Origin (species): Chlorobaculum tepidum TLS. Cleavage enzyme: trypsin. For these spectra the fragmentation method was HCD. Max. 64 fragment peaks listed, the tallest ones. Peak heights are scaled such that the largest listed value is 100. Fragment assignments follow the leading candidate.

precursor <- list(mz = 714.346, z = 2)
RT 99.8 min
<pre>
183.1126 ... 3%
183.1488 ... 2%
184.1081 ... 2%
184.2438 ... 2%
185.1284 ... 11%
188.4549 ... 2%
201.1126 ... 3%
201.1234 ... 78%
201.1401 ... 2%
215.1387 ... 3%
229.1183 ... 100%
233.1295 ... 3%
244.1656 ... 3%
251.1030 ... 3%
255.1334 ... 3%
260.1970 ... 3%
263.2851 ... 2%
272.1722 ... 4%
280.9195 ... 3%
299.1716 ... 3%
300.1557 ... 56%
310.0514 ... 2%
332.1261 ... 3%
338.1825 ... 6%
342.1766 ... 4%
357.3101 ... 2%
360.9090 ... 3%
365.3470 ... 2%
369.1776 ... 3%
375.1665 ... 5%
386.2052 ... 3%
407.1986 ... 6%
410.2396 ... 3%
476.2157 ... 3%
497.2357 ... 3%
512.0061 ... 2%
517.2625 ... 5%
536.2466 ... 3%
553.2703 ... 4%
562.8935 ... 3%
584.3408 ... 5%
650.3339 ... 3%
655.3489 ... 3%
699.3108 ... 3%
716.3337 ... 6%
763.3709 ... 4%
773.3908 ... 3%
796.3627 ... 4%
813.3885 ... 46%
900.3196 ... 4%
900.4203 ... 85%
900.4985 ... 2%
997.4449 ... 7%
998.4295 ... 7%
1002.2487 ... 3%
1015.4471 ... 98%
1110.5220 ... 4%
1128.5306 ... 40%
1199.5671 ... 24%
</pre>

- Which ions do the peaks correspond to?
  338.18: y2 +YR, 553.27: y4 +NT, 716.33: y5 +Y, 813.39: y6 +P, 407.20: y6^2, 900.42: y7 +S, 1015.45: y8 +D, 1128.53: y9 +I, 1199.57: y10 +A, 229.12: b2 +DL, 300.16: b3 +A, 536.25: y4-NH3, 699.31: y5-NH3, 796.36: y6-NH3, 997.44: y8-H2O, 998.43: y8-NH3, 1110.52: y9-H2O, 201.12: a2, 185.13: internal LA, 375.17: internal PYN, 476.22: internal PYNT

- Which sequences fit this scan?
  DLAIDSPYNTYR, 0.99